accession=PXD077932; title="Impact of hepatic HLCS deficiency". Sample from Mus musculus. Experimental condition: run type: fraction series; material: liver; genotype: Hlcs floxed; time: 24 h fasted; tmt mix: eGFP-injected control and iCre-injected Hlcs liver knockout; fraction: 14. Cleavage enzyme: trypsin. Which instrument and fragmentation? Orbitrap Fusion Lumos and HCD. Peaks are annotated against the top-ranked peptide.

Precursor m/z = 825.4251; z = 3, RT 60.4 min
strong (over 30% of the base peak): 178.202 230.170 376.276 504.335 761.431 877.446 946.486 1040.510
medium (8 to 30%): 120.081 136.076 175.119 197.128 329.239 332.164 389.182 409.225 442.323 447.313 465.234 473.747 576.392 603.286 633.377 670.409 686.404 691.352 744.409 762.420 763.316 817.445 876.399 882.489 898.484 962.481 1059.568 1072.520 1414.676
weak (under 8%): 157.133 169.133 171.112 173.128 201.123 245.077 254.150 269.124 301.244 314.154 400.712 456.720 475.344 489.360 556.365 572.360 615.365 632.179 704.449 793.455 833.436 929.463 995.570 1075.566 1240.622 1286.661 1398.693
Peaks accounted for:
175.119	y1 +R
603.286	y6
763.316	y7 +C[Carbamidomethyl]
876.399	y8 +I
1072.520	y10 +PV
1414.676	y14
686.404	b4-H2O
136.076	imm Y
230.170	tag ion
First choice: [TMT6plex]-TIPYQPMPASSPVIC[Carbamidomethyl]AGGQDR (confidence 60%)
Measured neutral mass: 2473.253 Da